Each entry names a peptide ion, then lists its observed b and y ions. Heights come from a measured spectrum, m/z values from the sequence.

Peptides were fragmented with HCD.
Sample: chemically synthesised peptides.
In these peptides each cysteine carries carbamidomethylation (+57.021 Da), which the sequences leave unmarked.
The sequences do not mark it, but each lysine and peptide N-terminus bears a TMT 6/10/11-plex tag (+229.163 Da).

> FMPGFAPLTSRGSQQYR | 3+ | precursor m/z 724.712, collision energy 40
175.119: 0.60 y1
338.182: 0.09 y2
377.239: 1.00 b1
447.731: 0.01 y7^2
466.241: 0.05 y3
491.247: 0.04 y8^2
508.279: 0.71 b2
541.771: 0.02 y9^2
594.299: 0.04 y4
605.332: 0.02 b3
646.839: 0.11 y11^2
662.353: 0.61 b4
681.331: 0.05 y5
682.357: 0.08 y12^2
717.892: 0.01 b11^2
738.353: 0.23 y6
755.892: 0.02 y13^2
784.402: 0.04 y14^2
809.422: 0.34 b5
832.929: 0.35 y15^2
853.948: 0.02 b14^2
880.459: 0.23 b6
898.449: 0.10 y16^2
917.977: 0.02 b15^2
999.509: 0.03 b16^2
1090.596: 0.02 b8
1292.671: 0.02 y11

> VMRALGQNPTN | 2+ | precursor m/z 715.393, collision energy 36
133.061: 0.09 y1
234.108: 0.22 y2
329.239: 0.17 b1
331.161: 0.56 y3
400.754: 0.03 b5^2
429.265: 0.05 b6^2
445.204: 0.07 y4
460.279: 0.04 b2
493.294: 0.21 b7^2
550.316: 1.00 b8^2
598.842: 0.40 b9^2
616.380: 0.07 b3
649.366: 0.50 b10^2
687.417: 0.03 b4
800.501: 0.08 b5
857.523: 0.10 b6
970.506: 0.02 y9
985.581: 0.15 b7
1099.624: 0.41 b8
1101.547: 0.06 y10

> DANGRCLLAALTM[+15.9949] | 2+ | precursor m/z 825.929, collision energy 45
166.053: 0.26 y1
267.101: 0.20 y2
345.197: 1.00 b1
416.234: 0.16 b2
452.219: 0.17 b6^2
508.761: 0.21 b7^2
530.277: 0.15 b3
565.303: 0.41 b8^2
587.299: 0.18 b4
600.821: 0.57 b9^2
636.340: 0.22 b10^2
743.400: 0.07 b5
908.458: 0.04 y8
1129.599: 0.05 b8
1200.636: 0.05 b9

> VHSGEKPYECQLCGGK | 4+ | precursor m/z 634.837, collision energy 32
217.152: 0.02 y2^2
233.652: 0.01 b2^2
245.663: 0.01 y3^2
277.168: 0.02 b3^2
305.679: 0.01 b4^2
325.678: 0.19 y4^2
329.239: 0.04 b1
366.222: 0.07 b6^3
370.200: 0.04 b5^2
376.276: 0.09 y1
382.220: 0.03 y5^2
398.573: 0.03 b7^3
433.297: 0.20 y2
452.927: 0.06 b8^3
466.298: 0.06 b2
490.319: 0.88 y3
495.942: 0.23 b9^3
548.829: 0.79 b6^2
553.330: 0.02 b3
591.971: 0.44 b11^3
597.356: 0.02 b7^2
610.351: 0.03 b4
629.666: 0.13 b12^3
650.349: 1.00 y4
678.887: 0.12 b8^2
683.010: 0.01 b13^3
720.844: 0.01 y10^2
739.394: 0.04 b5
743.409: 0.37 b9^2
763.433: 0.22 y5
823.424: 0.24 b10^2
887.453: 0.55 b11^2
891.492: 0.02 y6
943.995: 0.20 b12^2
1051.523: 0.01 y7

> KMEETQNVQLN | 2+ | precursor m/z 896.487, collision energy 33
133.061: 0.07 y1
246.145: 0.04 y2
374.203: 0.03 y3
587.428: 0.06 b1
603.334: 0.23 b6^2
660.355: 1.00 b7^2
709.889: 0.59 b8^2
773.919: 0.61 b9^2
830.461: 0.11 b10^2
847.511: 0.03 b3
976.554: 0.04 b4
1077.601: 0.06 b5
1205.660: 0.06 b6
1319.703: 0.11 b7
1418.771: 0.05 b8
1546.830: 0.01 b9

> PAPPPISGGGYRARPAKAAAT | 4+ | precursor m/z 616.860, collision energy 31
120.066: 0.01 y1
345.721: 0.08 y5^2
398.260: 0.81 b2
429.766: 0.03 y7^2
495.313: 0.14 b3
506.962: 0.03 y13^3
525.969: 0.03 y14^3
536.305: 0.12 b14^3
543.335: 0.03 y9^2
554.979: 0.04 y15^3
625.025: 0.07 y17^3
657.376: 0.18 y18^3
689.418: 0.08 b5
689.727: 1.00 y19^3
690.385: 0.67 b12^2
713.406: 0.10 y20^3
759.939: 0.04 y13^2
788.449: 0.06 y14^2
831.966: 0.19 y15^2
858.525: 0.08 y7
888.508: 0.06 y16^2
937.034: 0.12 y17^2
985.560: 0.10 y18^2
1034.087: 0.08 y19^2
1069.605: 0.04 y20^2

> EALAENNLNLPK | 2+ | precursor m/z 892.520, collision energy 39
359.213: 0.23 b1
376.276: 0.12 y1
430.250: 0.32 b2
473.328: 1.00 y2
543.334: 0.31 b3
586.413: 0.11 y3
614.371: 0.21 b4
700.456: 0.09 y4
743.414: 0.16 b5
813.540: 0.04 y5
857.457: 0.10 b6
927.582: 0.03 y6
971.500: 0.17 b7
1041.625: 0.03 y7
1084.584: 0.09 b8
1170.668: 0.05 y8
1198.627: 0.16 b9
1241.705: 0.03 y9
1311.711: 0.07 b10
1354.789: 0.01 y10
1425.826: 0.01 y11

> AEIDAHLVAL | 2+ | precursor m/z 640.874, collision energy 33
203.139: 0.01 y2
433.732: 1.00 b6^2
490.274: 0.49 b7^2
490.774: 0.18 y9^2
539.808: 0.18 b8^2
575.327: 0.09 b9^2
658.361: 0.09 b4
729.398: 0.21 b5
866.457: 0.04 b6

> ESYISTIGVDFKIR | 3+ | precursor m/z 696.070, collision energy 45
175.119: 1.00 y1
288.203: 0.10 y2
359.213: 0.26 b1
396.768: 0.21 y4^2
446.245: 0.52 b2
609.308: 0.76 b3
722.392: 0.31 b4
792.529: 0.22 y4
809.424: 0.19 b5
907.556: 0.07 y5
910.472: 0.09 b6
1063.646: 0.15 y7